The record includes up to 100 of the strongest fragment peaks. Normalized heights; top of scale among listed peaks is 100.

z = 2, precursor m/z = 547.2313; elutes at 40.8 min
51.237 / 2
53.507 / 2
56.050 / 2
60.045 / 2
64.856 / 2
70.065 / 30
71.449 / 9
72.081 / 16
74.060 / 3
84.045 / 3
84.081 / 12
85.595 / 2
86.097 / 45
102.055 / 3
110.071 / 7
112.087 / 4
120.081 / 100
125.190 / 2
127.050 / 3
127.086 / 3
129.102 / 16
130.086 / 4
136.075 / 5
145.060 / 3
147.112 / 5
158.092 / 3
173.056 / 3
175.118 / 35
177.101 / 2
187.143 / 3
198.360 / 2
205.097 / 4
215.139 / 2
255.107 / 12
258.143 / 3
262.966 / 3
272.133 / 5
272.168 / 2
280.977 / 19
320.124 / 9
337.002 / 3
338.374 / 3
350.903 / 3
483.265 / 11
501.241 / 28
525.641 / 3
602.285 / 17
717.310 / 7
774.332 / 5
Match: GDFGDTPNDR
Confidence: 0.99
Mods: none | Formula: C44H64N14O19 | Intensity explained: 55% | Cleavages seen: 6 of 9 | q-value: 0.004 | Taxon: Escherichia coli | Measured neutral mass: 1092.448 Da | Order not shown by the fragments: G1-D2, P7-D9
Fragment matches: Imm-F = 120.081 | y1 = 175.118 | Imm-P = 70.065 | y4 = 501.241 | y5 = 602.285 | b3 = 320.124 | y6 = 717.310 | y2-H2O = 272.133 | y7 = 774.332 | internal-FG = 205.097 | Imm-R-NH3 = 112.087 | a2 = 145.060 | y1-NH3 = 158.092 | Imm-T = 74.060 | b2 = 173.056 | internal-FG-CO = 177.101

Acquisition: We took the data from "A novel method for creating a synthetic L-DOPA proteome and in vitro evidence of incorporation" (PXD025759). organism=Homo sapiens. Recorded for this sample: strain: SH-SY5Y; material: cell lysate tryptic digest (pooled, untreated cells); treatment: tyrosinase conversion; dose: tyrosinase:peptide 10:1. Digest: trypsin. What were the spectra measured on? Q Exactive.